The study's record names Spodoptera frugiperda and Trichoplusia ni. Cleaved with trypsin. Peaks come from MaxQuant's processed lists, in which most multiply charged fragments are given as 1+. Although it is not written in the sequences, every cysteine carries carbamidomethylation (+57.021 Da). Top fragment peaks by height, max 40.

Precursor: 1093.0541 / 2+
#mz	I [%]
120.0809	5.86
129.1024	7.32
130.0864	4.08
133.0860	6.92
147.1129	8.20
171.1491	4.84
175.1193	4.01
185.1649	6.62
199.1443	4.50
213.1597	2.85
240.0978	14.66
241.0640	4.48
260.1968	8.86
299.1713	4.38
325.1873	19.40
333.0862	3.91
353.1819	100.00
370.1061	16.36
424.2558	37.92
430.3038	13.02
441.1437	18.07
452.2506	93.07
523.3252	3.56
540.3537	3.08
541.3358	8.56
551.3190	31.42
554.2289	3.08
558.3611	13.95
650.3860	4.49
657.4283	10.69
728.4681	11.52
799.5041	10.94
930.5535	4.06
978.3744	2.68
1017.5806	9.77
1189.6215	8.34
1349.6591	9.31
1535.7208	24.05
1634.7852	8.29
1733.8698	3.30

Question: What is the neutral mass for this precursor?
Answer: Neutral mass = 2 × (m/z − 1.00728) = 2184.094 Da.

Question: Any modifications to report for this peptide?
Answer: Yes, the peptide carries cyclisation to pyroglutamate on the N-terminus.

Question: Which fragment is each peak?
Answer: 129.1024 (y(1)-H2O); 130.0864 (y(1)-NH3); 147.1129 (y(1)); 171.1491 (internal VV-CO); 185.1649 (internal LV-CO); 199.1443 (internal VV); 213.1597 (internal LV); 240.0978 (b(2)); 260.1968 (y(2)); 299.1713 (internal AVQ); 325.1873 (a(3)); 333.0862 (internal CGD); 353.1819 (b(3)); 424.2558 (a(4)); 430.3038 (y(4)); 452.2506 (b(4)); 523.3252 (a(5)); 541.3358 (y(5)-NH3); 551.3190 (b(5)); 558.3611 (y(5)); 650.3860 (b(6)); 657.4283 (y(6)); 728.4681 (y(7)); 799.5041 (y(8)); 930.5535 (y(9)); 1017.5806 (y(10)); 1189.6215 (y(12)); 1349.6591 (y(13)); 1535.7208 (y(15)); 1634.7852 (y(16)); 1733.8698 (y(17))

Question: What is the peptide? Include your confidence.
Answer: (pyro)-QQLVVVGECGDSMAAVQGLLK
Confidence: 99%

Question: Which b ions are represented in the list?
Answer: b2, b3, b4, b5 and b6.

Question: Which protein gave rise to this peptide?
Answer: Spectrin alpha chain isoform X1 (LOC118262349, A0A9R0DVP7, Spodoptera frugiperda), residues 1863 to 1883; it is shared, with other genes numbering 1.

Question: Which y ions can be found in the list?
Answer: y1, y2, y4, y5, y6, y7, y8, y9, y10, y12, y13, y15, y16 and y17.